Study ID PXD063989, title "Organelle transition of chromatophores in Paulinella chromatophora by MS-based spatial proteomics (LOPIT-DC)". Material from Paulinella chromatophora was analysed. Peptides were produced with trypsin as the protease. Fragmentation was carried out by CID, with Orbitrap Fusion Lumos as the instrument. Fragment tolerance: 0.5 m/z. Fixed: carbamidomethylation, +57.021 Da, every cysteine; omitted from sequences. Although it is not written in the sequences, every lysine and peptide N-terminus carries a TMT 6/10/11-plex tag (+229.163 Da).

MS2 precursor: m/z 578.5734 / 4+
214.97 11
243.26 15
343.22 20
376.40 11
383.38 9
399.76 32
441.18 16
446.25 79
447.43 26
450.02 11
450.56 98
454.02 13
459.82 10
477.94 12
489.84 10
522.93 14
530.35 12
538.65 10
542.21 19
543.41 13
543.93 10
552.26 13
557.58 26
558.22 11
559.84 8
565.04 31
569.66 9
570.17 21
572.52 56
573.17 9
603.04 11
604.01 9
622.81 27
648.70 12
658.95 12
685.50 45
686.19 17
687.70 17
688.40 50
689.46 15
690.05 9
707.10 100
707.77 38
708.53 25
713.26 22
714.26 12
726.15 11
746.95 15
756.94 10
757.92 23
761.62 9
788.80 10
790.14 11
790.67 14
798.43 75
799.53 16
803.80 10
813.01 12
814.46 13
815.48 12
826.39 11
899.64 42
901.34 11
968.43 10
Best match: DNLLITPGVDQDILEGITR
Chance of being right: 90%
Theoretical neutral mass: 2310.2634 Da
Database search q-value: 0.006
Neutral mass: 2310.264 Da
Labelled peaks:
* 446.25 = y4+
* 688.40 = y6+
* 522.93 = y9++
* 707.10 = y13++
* 572.52 = b3+
* 685.50 = b4+
* 798.43 = b5+
* 899.64 = b6+
* 450.56 = b6++
* 447.43 = y4+ 13C
* 689.46 = y6+ 13C
* 799.53 = b5+ 13C